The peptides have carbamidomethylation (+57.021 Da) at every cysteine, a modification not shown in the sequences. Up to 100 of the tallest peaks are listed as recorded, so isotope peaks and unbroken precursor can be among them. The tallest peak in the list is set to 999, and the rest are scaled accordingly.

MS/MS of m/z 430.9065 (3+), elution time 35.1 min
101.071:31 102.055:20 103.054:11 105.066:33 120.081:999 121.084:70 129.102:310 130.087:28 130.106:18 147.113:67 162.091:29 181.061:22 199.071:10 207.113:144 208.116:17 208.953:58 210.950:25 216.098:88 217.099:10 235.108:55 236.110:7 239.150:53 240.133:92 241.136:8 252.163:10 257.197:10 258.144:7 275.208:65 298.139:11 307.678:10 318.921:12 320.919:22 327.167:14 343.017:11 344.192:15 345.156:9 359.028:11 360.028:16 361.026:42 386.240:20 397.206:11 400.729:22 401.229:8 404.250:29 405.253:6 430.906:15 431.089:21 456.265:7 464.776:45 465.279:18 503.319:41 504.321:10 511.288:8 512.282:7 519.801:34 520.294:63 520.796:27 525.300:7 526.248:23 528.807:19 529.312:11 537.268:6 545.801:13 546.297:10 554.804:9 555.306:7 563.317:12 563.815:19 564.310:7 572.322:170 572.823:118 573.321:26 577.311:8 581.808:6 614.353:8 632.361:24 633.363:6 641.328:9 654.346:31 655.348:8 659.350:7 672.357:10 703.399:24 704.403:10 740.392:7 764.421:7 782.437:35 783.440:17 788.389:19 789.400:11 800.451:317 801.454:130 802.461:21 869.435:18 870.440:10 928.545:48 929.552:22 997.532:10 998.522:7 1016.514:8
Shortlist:
1. FSQKPAEVEKK 0.99
Mods: none | Formula: C58H95N15O18 | Monoisotopic mass: 1289.6980 Da | Matched intensity: 86% | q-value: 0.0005 | Peptide ends: one end was not made by the enzyme
Labelled peaks: 101.071: Q immonium, 102.055: E immonium, 120.081: F immonium, 121.084: F immonium+i, 129.102: y1-H2O, 130.087: y1-NH3, 130.106: y1-H2O+i, 147.113: y1, 207.113: a2, 208.116: a2+i, 216.098: int SQ, 217.099: int SQ+i, 235.108: b2, 236.110: b2+i, 240.133: int EK-H2O, 241.136: int EK-H2O+i, 252.163: y4(2+), 257.197: y2-H2O, 258.144: int EK, 275.208: y2, 298.139: int PAE, 307.678: y5-H2O(2+), 344.192: int SQK, 345.156: b3-H2O, 386.240: y3-H2O, 397.206: int PAEV, 400.729: y7(2+), 401.229: y7(2+)+i, 404.250: y3, 405.253: y3+i, 430.906: p(3+), 456.265: y8-NH3(2+), 464.776: y8(2+), 465.279: y8(2+)+i, 503.319: y4, 504.321: y4+i, 519.801: y9-H2O(2+), 520.294: y9-NH3(2+), 520.796: y9-NH3(2+)+i, 526.248: int PAEVE, 528.807: y9(2+), 529.312: y9(2+)+i, 563.317: y10-H2O(2+), 572.322: y10(2+), 572.823: y10(2+)+i, 573.321: y10(2+)+2i, 614.353: y5-H2O, 632.361: y5, 633.363: y5+i, 654.346: int PAEVEK, 655.348: int PAEVEK+i, 659.350: b6, 703.399: y6, 704.403: y6+i, 782.437: y7-H2O, 783.440: y7-H2O+i, 788.389: b7, 800.451: y7, 801.454: y7+i, 802.461: y7+2i, 928.545: y8, 929.552: y8+i, 1016.514: b9

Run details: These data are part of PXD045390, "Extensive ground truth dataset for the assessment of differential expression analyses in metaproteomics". Enzyme: trypsin. How were the spectra acquired? On Orbitrap Exploris 480, using HCD.